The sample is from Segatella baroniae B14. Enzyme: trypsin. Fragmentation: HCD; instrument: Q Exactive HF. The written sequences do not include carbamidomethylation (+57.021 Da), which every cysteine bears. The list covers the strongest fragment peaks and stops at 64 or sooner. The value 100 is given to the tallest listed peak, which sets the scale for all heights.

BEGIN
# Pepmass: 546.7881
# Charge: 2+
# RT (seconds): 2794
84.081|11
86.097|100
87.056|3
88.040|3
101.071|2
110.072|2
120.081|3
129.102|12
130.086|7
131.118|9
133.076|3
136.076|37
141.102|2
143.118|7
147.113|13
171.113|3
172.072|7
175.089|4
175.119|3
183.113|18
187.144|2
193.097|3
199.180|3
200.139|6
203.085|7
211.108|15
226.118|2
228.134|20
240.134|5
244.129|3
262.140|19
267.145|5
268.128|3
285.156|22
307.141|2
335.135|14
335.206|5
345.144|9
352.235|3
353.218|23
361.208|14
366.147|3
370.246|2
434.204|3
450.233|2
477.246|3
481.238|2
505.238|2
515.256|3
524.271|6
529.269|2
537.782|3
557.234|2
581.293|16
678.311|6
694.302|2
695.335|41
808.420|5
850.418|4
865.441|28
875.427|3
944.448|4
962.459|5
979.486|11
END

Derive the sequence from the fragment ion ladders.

The uncharged mass of the precursor at m/z 546.7881 (2+) is 1091.562 Da.

y ladder as read from the C-terminus, with water plus a proton (19.018) as the base:
y1 147.113: +128.095 = K
y2 262.140: +115.027 = D
y3 361.208: +99.068 = V
y4 524.271: +163.063 = Y
y5 581.293: +57.022 = G
y6 695.335: +114.042 = N
y7 808.420: +113.085 = L/I
y8 865.441: +57.021 = G
y9 979.486: +114.045 = N
How far from the last y ion to MH+? 113.08 = L/I

The b series goes from the N-terminus, and its starting value is a proton (1.007):
b2 228.134: +227.127 = a gap, perhaps A + R, or L/I + N, or Q + V
b3 285.156: +57.022 = G

matched_peptide = LNGINGYVDK; calculated_mass = 1091.561 Da. The ladders do not distinguish L from I.

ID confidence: 99%
Assigned peaks:
ion	m/z
immonium L/I	86.097
y6	695.335
immonium Y	136.076
y8	865.441
b3	285.156
b2	228.134
y2	262.140
y5	581.293
b2-NH3	211.108
internal NGY	335.135
y3	361.208
y1	147.113
y1-H2O	129.102
y9	979.486
immonium K-NH3	84.081
internal GI-CO	143.118
internal NG	172.072
y1-NH3	130.086
y6-NH3	678.311
y4	524.271
a2	200.139
y7	808.420
y9-NH3	962.459
b3-H2O	267.145
y2-H2O	244.129
b3-NH3	268.128
internal GI	171.113
immonium N	87.056
internal NGYV	434.204
immonium D	88.040
precursor-H2O++	537.782
y9-H2O++	481.238